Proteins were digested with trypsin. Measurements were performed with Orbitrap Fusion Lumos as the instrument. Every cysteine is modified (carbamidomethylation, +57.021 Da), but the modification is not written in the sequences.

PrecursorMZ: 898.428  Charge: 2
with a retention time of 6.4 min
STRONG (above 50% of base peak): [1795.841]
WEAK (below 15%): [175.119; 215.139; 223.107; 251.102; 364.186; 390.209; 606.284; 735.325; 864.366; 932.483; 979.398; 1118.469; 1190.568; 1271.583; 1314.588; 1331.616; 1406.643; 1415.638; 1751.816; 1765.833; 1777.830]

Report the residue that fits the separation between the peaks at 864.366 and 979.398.
The spacing of 115.032 matches aspartate (D), whose residue mass is 115.027.

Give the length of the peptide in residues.
15 residues long.

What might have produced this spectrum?
SYLTPVRDEESESQR 0.99

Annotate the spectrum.
- 1795.84: precursor
- 1314.59: y11-17
- 251.10: b2
- 223.11: a2
- 175.12: y1
- 390.21: y3
- 864.37: y7
- 606.28: y5
- 1415.64: y12-17
- 1406.64: b12
- 932.48: b8
- 364.19: b3
- 1190.57: b10
- 1331.62: y11
- 979.40: y8
- 735.33: y6
- 1118.47: y9-17

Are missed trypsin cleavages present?
Number missed: 1, directly after R7.